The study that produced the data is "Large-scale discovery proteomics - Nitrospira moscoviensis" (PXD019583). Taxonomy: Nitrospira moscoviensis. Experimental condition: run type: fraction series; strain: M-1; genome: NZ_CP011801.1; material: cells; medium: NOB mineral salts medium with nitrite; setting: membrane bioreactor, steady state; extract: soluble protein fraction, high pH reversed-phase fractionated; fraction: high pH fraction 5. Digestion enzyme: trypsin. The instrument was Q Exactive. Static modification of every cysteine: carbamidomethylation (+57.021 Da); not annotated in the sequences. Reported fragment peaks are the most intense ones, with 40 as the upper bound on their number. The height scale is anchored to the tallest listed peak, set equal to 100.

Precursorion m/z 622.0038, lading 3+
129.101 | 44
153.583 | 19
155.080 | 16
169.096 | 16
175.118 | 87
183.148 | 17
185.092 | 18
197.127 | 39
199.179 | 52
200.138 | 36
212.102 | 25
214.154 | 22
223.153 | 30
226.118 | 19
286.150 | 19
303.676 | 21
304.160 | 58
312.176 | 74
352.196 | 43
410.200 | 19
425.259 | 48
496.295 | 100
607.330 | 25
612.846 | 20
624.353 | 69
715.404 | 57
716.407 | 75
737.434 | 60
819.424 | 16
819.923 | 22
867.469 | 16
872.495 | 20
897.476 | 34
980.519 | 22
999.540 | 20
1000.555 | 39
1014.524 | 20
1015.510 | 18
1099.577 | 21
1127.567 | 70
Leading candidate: LLDRPTGSGTELQALHR
Certainty: 0.99
Modifications: none | Calculated monoisotopic mass: 1862.9963 Da | Error: -3.6 ppm | Backbone bonds with an ion: 8 of 16 | Order taken from the database: D3-G9, T10-E11
Identified fragments:
129.101 | 44 <?>
153.583 | 19 <?>
155.080 | 16 <?>
169.096 | 16 <?>
175.118 | 87 <y1>
183.148 | 17 <?>
185.092 | 18 <?>
197.127 | 39 <?>
199.179 | 52 <a2>
200.138 | 36 <?>
212.102 | 25 <?>
214.154 | 22 <?>
223.153 | 30 <?>
226.118 | 19 <?>
286.150 | 19 <?>
303.676 | 21 <?>
304.160 | 58 <?>
312.176 | 74 <y2>
352.196 | 43 <?>
410.200 | 19 <?>
425.259 | 48 <y3>
496.295 | 100 <y4>
607.330 | 25 <y5-NH3>
612.846 | 20 <?>
624.353 | 69 <y5>
715.404 | 57 <?>
716.407 | 75 <?>
737.434 | 60 <y6>
819.424 | 16 <y15++>
819.923 | 22 <y15++ isotope>
867.469 | 16 <?>
872.495 | 20 <?>
897.476 | 34 <b9>
980.519 | 22 <b10-H2O>
999.540 | 20 <?>
1000.555 | 39 <?>
1014.524 | 20 <?>
1015.510 | 18 <?>
1099.577 | 21 <?>
1127.567 | 70 <b11>